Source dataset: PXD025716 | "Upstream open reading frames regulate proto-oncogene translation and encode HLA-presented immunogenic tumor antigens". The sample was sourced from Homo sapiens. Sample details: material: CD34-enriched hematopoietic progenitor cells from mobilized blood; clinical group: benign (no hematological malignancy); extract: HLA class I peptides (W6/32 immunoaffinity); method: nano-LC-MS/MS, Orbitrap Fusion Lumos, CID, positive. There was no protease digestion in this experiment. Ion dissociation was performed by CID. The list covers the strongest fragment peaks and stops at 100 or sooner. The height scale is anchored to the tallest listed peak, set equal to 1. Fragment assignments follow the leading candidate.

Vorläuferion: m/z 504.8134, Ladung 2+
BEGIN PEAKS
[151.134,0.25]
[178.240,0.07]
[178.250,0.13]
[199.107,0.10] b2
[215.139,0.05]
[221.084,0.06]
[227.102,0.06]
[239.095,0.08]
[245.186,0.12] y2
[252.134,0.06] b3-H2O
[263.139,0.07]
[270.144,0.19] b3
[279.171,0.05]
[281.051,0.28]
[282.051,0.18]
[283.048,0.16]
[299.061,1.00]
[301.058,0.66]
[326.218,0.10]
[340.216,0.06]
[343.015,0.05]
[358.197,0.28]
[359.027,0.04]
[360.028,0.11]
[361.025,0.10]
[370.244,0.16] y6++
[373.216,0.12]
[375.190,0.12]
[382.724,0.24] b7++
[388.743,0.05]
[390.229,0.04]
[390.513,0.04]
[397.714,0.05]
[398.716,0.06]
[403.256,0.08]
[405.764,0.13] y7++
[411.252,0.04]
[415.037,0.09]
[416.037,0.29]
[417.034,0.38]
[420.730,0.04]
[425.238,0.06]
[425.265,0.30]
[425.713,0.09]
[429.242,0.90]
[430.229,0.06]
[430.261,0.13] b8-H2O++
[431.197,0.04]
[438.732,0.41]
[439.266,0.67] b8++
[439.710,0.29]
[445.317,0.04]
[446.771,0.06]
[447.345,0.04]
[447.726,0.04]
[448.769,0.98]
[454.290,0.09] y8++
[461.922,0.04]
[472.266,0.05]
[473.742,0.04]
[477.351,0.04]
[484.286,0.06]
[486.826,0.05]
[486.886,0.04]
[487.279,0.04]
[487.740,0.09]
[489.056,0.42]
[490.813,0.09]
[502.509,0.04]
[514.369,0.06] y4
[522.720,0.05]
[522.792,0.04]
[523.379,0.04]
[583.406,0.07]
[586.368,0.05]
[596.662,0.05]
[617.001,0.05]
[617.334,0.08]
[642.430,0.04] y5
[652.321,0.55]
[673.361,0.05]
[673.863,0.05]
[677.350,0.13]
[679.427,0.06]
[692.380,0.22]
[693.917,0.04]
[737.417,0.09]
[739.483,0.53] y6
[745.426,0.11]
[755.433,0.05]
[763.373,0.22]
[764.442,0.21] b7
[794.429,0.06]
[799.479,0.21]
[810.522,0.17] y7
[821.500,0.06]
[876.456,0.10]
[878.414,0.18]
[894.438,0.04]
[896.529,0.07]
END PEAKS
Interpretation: TPAPQRLIL
Certainty: 0.65
Other possibilities: TPAPIRQIL (confidence 0.35)